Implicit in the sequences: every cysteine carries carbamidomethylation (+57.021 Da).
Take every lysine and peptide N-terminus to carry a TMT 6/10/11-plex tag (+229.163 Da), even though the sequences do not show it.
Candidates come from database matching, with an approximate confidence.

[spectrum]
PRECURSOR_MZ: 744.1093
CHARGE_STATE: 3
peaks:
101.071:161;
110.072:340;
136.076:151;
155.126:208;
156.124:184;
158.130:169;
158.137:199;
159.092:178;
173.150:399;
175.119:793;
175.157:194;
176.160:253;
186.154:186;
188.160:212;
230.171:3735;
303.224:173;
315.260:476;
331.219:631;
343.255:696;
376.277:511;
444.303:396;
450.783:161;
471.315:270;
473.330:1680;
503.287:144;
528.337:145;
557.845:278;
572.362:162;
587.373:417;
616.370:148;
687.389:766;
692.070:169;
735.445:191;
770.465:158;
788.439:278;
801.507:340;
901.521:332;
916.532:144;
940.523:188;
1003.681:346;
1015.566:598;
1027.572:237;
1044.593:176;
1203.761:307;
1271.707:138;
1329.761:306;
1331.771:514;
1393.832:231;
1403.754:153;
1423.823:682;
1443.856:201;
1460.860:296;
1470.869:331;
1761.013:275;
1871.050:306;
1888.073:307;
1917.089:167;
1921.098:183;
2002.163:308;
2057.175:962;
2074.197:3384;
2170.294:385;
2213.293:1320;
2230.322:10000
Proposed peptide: LQGLEQEAENKKR (90%)
Theoretical neutral mass: 2229.3050 Da | Precursor mass error: +0.5 ppm | Share of listed intensity explained: 48% | Cleavages seen: 7 of 12 | Protein: Cingulin (CGN, Q9P2M7) | Organism: Homo sapiens | Measured neutral mass: 2229.306 Da | Order not fixed by the main ion series: L4-E5, Q6-E7, A8-E9, N10-K12
Fragment matches:
- 175.119: y1
- 1003.681: y4
- 1203.761: y6
- 1460.860: y8
- 1888.073: y12
- 343.255: b1
- 471.315: b2
- 528.337: b3
- 770.465: b5
- 1027.572: b7
- 1871.050: y12-NH3
- 315.260: a1
- 2230.322: p
- 101.071: immonium Q
- 230.171: whole tag

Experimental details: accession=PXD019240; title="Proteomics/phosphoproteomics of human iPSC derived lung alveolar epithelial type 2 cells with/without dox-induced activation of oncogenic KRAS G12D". Taxon: Homo sapiens. Recorded for this sample: strain: iPSC line with NKX2-1 GFP and SFTPC tdTomato reporters; material: iPSC-derived alveolar epithelial type 2 cells; genotype: doxycycline-inducible KRAS G12D in AAVS1; extract: whole proteome; tmt mix: doxycycline vs vehicle. Digestion enzyme: trypsin. Acquisition was done on Q Exactive HF-X. Where isotope peaks gave a fragment's charge, it was converted to its singly charged m/z.